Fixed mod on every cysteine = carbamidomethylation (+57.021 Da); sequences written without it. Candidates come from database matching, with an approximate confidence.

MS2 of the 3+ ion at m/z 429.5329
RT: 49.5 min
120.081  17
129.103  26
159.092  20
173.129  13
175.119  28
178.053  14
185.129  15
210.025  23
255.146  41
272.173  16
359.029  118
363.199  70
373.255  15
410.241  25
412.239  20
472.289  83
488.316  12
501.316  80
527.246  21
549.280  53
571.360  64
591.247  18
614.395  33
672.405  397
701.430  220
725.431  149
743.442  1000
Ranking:
1. KM[+15.9949]AEDFWSTR	0.90
PTMs: oxidation on M2 | Theoretical neutral mass: 1285.5761 Da | Order not shown by the fragments: K1-D5, S8-T9
Fragment assignments:
ion	m/z
y3	363.199
y4	549.280
y1	175.119
b5-CH4SO	527.246
W immonium	159.092
b5	591.247
F immonium	120.081

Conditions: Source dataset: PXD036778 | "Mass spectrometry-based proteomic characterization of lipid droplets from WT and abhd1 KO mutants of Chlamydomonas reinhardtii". Organism(s): Chlamydomonas reinhardtii. Lipid droplets isolated by sucrose gradient flotation from French-press lysed N-starved cells, detergent and salt washed, trypsin digested, nanoLC-MS/MS on Q Exactive HF, label-free. Sample details: material: isolated lipid droplets; treatment: nitrogen starvation; genotype: wild type. Proteolysis: trypsin. Measured on Q Exactive HF.